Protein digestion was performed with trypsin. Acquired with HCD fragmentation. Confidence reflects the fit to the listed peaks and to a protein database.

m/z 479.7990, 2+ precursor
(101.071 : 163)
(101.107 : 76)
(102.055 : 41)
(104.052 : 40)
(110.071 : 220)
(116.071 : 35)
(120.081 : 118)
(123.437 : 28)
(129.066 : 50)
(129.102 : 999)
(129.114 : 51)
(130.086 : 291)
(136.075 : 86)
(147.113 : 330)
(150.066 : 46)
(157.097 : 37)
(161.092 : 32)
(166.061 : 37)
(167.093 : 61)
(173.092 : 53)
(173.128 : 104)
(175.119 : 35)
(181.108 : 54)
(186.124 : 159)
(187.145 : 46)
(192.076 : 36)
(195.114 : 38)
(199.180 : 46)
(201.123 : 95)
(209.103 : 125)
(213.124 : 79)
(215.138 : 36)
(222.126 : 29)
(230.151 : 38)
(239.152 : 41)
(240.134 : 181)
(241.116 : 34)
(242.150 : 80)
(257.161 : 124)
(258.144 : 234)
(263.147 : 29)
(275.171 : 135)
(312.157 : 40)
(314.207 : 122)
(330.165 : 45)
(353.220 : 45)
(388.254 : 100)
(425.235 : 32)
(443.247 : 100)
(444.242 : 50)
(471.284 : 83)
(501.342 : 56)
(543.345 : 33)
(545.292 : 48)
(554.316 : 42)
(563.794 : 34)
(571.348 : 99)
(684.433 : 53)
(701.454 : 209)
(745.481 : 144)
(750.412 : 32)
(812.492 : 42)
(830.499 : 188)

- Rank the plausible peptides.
  1) KESLLLQK - very high

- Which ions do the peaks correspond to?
  101.071 [imm. Q], 101.107 [a1], 102.055 [imm. E], 129.102 [y1-H2O], 130.086 [y1-NH3], 147.113 [y1], 230.151 [a2], 240.134 [b2-H2O], 241.116 [b2-NH3], 257.161 [y2-H2O], 258.144 [b2], 275.171 [y2], 312.157 [internal ESL-H2O], 314.207 [internal SLL], 330.165 [internal ESL], 388.254 [y3], 443.247 [internal ESLL], 471.284 [precursor-NH3^2], 501.342 [y4], 554.316 [b5-NH3], 571.348 [b5], 684.433 [b6], 701.454 [y6], 812.492 [b7], 830.499 [y7]

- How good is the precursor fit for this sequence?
  Calculated m/z 479.8002 implies an error of -2.5 ppm.

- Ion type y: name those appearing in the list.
  y1, y2, y3, y4, y6 and y7.

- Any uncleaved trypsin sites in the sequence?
  Missed cleavage count: 1; located after K1.

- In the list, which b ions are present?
  b2, b5, b6 and b7.